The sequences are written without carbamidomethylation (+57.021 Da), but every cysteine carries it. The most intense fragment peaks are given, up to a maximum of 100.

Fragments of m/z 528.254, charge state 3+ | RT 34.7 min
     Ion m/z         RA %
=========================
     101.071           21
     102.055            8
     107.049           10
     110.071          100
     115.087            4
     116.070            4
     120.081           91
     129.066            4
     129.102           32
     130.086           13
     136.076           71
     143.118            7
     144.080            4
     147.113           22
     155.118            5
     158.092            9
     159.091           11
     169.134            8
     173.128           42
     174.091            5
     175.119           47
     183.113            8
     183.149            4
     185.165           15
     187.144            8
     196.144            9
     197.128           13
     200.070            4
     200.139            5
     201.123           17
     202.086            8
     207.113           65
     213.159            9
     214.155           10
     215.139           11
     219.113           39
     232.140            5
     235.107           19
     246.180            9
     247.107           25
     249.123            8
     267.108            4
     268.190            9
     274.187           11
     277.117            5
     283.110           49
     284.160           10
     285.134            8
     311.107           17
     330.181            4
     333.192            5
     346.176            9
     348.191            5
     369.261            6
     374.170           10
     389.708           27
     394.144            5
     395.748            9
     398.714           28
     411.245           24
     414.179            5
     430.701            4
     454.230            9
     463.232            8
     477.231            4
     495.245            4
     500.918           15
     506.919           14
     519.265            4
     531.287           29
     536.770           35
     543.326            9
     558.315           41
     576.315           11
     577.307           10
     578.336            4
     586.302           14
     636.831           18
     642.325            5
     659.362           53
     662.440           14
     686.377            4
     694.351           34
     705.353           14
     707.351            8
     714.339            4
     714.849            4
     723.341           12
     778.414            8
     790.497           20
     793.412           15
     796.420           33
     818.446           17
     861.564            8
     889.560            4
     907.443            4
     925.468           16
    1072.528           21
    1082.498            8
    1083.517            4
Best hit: M[+15.9949]YTVFEHTFHVR
Conf.: 99%
Modified residues: oxidation on M1
Formula: C73H103N19O19S
Calculated monoisotopic mass: 1581.7398 Da
Matched intensity: 56%
Bond coverage: 10 of 11
From protein: Glycine--tRNA ligase (GARS1, P41250)
Neutral mass: 1581.740 Da
Stretches of unproven order: M1-Y2
Identified fragments: imm. E (102.055), imm. H (110.071), imm. F (120.081), imm. Y (136.076), y1-NH3 (158.092), int TV-CO (173.128), y1 (175.119), int TV-H2O (183.113), int TV (201.123), b2-CH4SO (247.107), int TF (249.123), int EH (267.108), y2 (274.187), int FE (277.117), a2 (283.110), int FH (285.134), b2 (311.107), y5++ (330.181), int TVF (348.191), y6-H2O++ (389.708), b3-H2O (394.144), y6++ (398.714), y3 (411.245), int FEH (414.179), y7-H2O++ (454.230), y7++ (463.232), int TVFE (477.231), precursor-CH4SO+++ (506.919), y8++ (536.770), y4 (558.315), y9++ (586.302), y10++ (636.831), y5 (659.362), y6-H2O (778.414), y6 (796.420), y7-H2O (907.443), y7 (925.468), y8 (1072.528)

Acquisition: The origin of the sample is Homo sapiens. Cells lysed in 8 M urea with iodoacetamide, sequential Lys-C/trypsin in-solution digestion, C18 Sep-Pak cleanup, 24 reversed-phase peptide fractions, LC-MS/MS on Q Exactive, Mascot search against Swiss-Prot. Experimental condition: run type: fraction series; strain: HCCLM3; material: cells; health: hepatocellular carcinoma; method: Q Exactive, data-dependent LC-MS/MS. Fragmentation used: HCD.